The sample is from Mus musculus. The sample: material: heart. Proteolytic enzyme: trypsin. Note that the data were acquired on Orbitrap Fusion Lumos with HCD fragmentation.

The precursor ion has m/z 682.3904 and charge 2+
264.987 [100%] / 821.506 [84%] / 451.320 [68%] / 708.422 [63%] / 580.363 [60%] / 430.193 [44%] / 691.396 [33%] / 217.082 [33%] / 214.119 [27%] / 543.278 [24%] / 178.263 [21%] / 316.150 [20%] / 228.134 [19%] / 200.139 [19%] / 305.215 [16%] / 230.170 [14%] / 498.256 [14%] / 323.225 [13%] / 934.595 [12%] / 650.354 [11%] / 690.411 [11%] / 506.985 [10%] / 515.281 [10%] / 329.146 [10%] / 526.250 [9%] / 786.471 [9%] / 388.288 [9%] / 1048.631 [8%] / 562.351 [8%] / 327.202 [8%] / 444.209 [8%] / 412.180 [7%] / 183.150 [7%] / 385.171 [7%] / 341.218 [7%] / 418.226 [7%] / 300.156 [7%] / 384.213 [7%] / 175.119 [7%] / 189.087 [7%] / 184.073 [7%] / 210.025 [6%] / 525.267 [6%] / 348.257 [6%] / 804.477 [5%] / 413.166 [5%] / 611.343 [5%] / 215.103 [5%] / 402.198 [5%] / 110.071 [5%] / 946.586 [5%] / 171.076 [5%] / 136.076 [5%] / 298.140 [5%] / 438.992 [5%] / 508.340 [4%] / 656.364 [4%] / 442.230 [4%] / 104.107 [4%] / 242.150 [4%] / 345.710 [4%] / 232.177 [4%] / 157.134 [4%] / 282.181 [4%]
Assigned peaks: 451.320 -> y1 +K[TMTpro], 580.363 -> y2 +E, 708.422 -> y3 +Q, 821.506 -> y4 +L, 934.595 -> y5 +I, 1048.631 -> y6 +N, 217.082 -> b2 +TD, 316.150 -> b3 +V, 430.193 -> b4 +N, 543.278 -> b5 +I, 656.364 -> b6 +L, 562.351 -> y2-H2O, 690.411 -> y3-H2O, 691.396 -> y3-NH3, 804.477 -> y4-NH3, 298.140 -> b3-H2O, 412.180 -> b4-H2O, 413.166 -> b4-NH3, 525.267 -> b5-H2O, 526.250 -> b5-NH3, 189.087 -> a2, 402.198 -> a4, 515.281 -> a5, 200.139 -> int NI-CO, 214.119 -> int VN, 215.103 -> int DV, 228.134 -> int NI, 242.150 -> int LQ, 327.202 -> int VNI, 329.146 -> int DVN, 341.218 -> int NIL, 442.230 -> int DVNI, 305.215 -> whole tag
Best hit: TDVNILQEK[TMTpro] (prob. 99%)
Mods: a TMTpro tag on K9; Mass error: -1.2 ppm; Bond coverage: 7 of 8; Protein's organism: Mus musculus; Order not shown by the fragments: T1-D2